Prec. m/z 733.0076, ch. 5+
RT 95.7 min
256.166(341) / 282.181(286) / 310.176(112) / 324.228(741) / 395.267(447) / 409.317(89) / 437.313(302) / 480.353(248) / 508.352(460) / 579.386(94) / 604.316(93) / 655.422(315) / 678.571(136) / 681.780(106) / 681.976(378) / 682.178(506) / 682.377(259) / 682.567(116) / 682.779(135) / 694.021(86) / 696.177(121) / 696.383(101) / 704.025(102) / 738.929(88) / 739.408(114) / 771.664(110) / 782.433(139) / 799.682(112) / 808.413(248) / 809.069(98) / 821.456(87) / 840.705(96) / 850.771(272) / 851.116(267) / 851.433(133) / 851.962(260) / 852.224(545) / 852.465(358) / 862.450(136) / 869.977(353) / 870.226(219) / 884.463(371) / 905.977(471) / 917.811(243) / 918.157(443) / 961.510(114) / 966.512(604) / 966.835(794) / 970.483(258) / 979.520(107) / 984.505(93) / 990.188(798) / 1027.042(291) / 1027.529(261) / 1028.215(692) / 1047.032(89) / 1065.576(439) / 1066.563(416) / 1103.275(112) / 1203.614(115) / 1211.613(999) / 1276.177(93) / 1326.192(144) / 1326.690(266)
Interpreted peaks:
  310.176 y2 +YK
  738.929 y12++
  782.433 y13++ +S
  862.450 y14++ +C(+57.02)
  905.977 y15++ +S
  604.316 y15+++
  970.483 y16++ +E
  1027.042 y17++ +L
  1211.613 y21++
  850.771 y22+++ +K
  1326.192 y23++ +T
  884.463 y23+++
  966.512 y25+++ +FV
  990.188 y26+++ +A
  1065.576 y28+++ +LL
  1103.275 y29+++ +L
  681.780 y30^5 +P
  256.166 b3 +ALA
  579.386 b6 +PLL
  282.181 int. LAP
  324.228 int. PLL
  395.267 int. LAPL
  437.313 int. PLLL
  508.352 int. PLLLA
  655.422 int. PLLLAF
  681.976 y30^5 isotope
  682.178 y30^5 2nd isotope
  682.377 y30^5 3rd isotope
  1326.690 y23++ isotope
Candidates: {"ALAPLLLAFVTKPNSALESC(+57.02)SFARHSLLQTLYK picked at isotope +1": "90%"}
Modifications: carbamidomethylation on C20
Theoretical neutral mass: 3658.9909 Da
Bonds covered: 16 of 32
Source protein: Ran GTPase-activating protein 1 (RANGAP1, P46060)
Position in protein: 554-586
Organism: Homo sapiens
Order not shown by the fragments: A1-A3, F9-V10, P13-A16, F22-L31, Y32-K33

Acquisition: Taxonomy: Homo sapiens. Conditions of this sample: strain: U2OS; treatment: untreated; time: 0 h; extract: His10-SUMO-2 conjugate purification (denaturing). Cleavage enzyme: trypsin. The data were collected using HCD fragmentation.